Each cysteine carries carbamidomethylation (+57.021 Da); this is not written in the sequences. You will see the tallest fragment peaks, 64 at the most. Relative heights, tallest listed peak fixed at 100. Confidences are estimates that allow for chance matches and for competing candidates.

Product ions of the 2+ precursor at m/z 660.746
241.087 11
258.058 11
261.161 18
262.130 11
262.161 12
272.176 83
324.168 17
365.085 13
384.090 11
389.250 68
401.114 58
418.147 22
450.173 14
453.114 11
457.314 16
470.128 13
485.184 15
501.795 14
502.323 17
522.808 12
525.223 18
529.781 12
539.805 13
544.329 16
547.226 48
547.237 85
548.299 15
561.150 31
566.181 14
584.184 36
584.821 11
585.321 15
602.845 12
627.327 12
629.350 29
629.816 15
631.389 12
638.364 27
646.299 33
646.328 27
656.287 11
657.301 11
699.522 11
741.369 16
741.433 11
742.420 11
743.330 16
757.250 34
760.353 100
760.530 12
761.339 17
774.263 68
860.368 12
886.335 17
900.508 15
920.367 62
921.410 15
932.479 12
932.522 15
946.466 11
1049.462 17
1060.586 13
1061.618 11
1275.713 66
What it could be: {"CQ[-17.0265]ECNVCDPR": "50%"}
Observed mass: 1319.477 Da
Interpreted peaks:
760.353	y6
272.176	y2
774.263	b6
920.367	y7
401.114	b3
547.226	y4
646.299	y5
561.150	b4
525.223	y8++
743.330	y6-NH3
384.090	b3-NH3

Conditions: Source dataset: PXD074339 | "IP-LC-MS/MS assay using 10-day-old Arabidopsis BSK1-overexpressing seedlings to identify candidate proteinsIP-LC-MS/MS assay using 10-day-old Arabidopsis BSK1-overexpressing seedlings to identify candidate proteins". Taxon: Arabidopsis thaliana. Recorded for this sample: material: seedlings; time: 10 days; extract: anti-GFP immunoprecipitation. The protein sample was treated with trypsin for digestion. Measured on timsTOF Pro (CID).